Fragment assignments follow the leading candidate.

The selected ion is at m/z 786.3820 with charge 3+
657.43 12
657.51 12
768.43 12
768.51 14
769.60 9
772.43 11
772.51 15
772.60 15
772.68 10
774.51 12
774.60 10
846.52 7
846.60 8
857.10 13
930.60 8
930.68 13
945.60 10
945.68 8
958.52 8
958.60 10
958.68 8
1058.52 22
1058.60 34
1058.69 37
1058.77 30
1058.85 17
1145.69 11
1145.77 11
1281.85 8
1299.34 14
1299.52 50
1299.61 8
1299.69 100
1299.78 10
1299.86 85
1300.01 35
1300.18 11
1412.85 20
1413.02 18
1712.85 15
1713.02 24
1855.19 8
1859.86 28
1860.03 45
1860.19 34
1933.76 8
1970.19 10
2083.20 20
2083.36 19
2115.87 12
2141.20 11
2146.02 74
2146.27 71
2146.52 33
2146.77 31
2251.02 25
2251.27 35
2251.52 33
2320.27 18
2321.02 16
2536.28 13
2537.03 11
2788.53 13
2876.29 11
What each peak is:
657.51	y7
772.51	y8 +D
958.60	y9 +W
1299.69	y12 +PDE
1412.85	y13 +I
1713.02	y16 +EGN
857.10	y16++
1860.03	y17 +F
930.68	y17++
774.51	b7
945.60	b9 +GN
1058.69	b10 +I
Proposed peptide: VSPTIFEGNIPDEWDGLDAGPK (prob. 90%)
Modified residues: none
Chemical formula: C106H157N25O36
Mass error: +0.8 ppm
Intensity explained: 23%
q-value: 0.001
Peptide ends: one end was not made by the enzyme
Order not shown by the fragments: V1-I5, G8-N9, P11-E13, G16-K22

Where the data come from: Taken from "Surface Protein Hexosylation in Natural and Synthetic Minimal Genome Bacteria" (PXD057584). The study's record names Mycoplasmoides genitalium G37 and Mycoplasma mycoides subsp. capri str. GM12. Experimental condition: strain: JCVI-Syn3A; material: membrane-enriched cell fraction; genotype: synthetic minimal genome; medium: SP4 medium with 3 mg/mL maltose; time: stationary phase; extract: trypsin/Lys-C digest, C18 cleanup. Digestion was done with trypsin. The peptides were measured on LTQ Orbitrap Velos Pro. Fragments were measured at unit resolution, so match them within 0.5 m/z.